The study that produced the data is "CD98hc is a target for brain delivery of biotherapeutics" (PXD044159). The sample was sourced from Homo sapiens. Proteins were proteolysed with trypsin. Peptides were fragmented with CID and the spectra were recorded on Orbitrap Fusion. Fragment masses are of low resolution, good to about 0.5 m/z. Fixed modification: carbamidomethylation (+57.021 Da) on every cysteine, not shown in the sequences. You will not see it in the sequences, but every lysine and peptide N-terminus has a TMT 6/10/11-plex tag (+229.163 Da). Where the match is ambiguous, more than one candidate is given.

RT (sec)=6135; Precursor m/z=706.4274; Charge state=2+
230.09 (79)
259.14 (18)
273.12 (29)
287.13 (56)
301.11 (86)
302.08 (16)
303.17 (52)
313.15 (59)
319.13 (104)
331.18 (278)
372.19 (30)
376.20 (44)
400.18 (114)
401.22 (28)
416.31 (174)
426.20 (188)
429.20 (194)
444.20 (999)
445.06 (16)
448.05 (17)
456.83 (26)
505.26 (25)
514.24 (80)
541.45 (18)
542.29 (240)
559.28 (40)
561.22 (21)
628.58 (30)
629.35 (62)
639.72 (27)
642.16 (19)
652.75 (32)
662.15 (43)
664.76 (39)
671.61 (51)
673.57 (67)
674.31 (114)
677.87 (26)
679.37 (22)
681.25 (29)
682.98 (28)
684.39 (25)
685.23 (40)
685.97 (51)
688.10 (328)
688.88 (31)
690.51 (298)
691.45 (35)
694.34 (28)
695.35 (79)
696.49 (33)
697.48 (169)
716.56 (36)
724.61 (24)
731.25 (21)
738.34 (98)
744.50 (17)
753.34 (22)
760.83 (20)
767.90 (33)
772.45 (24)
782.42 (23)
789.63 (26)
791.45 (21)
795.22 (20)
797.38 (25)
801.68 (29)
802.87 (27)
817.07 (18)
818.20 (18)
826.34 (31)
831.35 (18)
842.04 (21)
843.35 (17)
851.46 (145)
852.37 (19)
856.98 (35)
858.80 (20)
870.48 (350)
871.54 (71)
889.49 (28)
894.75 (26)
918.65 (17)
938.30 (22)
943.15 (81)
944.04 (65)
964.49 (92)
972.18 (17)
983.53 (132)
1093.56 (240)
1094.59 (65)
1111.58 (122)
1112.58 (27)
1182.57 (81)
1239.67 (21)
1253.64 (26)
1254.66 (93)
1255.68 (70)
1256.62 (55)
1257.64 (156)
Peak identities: 319.13 is y3; 561.22 is y5; 674.31 is y6; 870.48 is y8; 983.53 is y9; 1111.58 is y10; 301.11 is b1; 429.20 is b2; 542.29 is b3; 738.34 is b5; 851.46 is b6; 964.49 is b7; 273.12 is a1; 514.24 is a3; 1093.56 is b8 or y10-18; 697.48 is parent-18^2+; 871.54 is y8 isotope; 1112.58 is y10 isotope
Top candidate: AQLPVLLQ[Deamidated]SGR
ID confidence: 99%
Next best: none close
Mods: deamidation on Q8 | Error: +0.3 ppm | Share of listed intensity explained: 31% | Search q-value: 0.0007 | Precursor neutral mass: 1410.840 Da